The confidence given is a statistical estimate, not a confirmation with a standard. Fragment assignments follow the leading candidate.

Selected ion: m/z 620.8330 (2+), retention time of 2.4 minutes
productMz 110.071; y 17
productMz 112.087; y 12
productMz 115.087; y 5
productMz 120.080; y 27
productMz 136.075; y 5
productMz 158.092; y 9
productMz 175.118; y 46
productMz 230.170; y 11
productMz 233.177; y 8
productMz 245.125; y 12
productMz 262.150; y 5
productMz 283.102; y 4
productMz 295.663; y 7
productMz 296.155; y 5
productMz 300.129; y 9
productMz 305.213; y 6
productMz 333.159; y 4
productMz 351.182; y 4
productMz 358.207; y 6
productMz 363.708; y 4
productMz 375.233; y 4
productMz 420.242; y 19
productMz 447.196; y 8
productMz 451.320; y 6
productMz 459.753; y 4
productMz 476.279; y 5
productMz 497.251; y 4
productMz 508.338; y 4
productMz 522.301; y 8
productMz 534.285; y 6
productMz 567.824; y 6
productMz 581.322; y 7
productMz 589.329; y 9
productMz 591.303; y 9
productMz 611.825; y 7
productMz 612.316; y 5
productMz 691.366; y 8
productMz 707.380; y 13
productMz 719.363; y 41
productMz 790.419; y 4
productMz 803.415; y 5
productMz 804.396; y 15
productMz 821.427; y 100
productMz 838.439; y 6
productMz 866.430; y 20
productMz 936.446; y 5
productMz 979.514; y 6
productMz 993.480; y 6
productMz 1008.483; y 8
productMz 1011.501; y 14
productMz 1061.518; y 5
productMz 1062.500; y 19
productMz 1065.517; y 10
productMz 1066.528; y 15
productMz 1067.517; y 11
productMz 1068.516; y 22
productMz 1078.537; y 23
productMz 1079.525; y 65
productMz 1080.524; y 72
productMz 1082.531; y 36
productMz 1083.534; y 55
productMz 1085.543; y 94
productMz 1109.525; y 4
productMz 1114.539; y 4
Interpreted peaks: 112.087 [R-NH3 immonium]; 120.080 [F immonium]; 158.092 [y1-NH3+]; 175.118 [y1+]; 245.125 [y2-NH3+]; 262.150 [y2+]; 300.129 [int(NGQ)]; 305.213 [tag ion]; 358.207 [y3-NH3+]; 375.233 [y3+]; 420.242 [b1+]; 447.196 [int(NGQF)]; 522.301 [y4+]; 534.285 [b2+]; 591.303 [b3+]; 611.825 [precursor-H2O++]; 612.316 [precursor-NH3++]; 691.366 [a4+]; 707.380 [y6+]; 719.363 [b4+]; 803.415 [y7-H2O+]; 804.396 [y7-NH3+]; 821.427 [y7+]; 838.439 [a5+]; 866.430 [b5+]; 979.514 [b6+]
Best match: [TMTpro]-DNGQFLSR (prob. 99%)
Theoretical neutral mass: 1239.6532 Da; Mass error: -1.4 ppm; Matched intensity: 41%; Measured neutral mass: 1239.651 Da

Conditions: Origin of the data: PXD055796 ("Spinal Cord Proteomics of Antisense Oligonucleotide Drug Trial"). Sampled organism(s): Homo sapiens. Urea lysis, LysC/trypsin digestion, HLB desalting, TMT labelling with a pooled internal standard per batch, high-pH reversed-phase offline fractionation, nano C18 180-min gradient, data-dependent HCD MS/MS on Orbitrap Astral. Experimental condition: run type: fraction series; material: spinal cord tissue; extract: high-pH reversed-phase peptide fraction; fraction: 62. Protein cleavage by trypsin. Acquisition: HCD on Orbitrap Astral.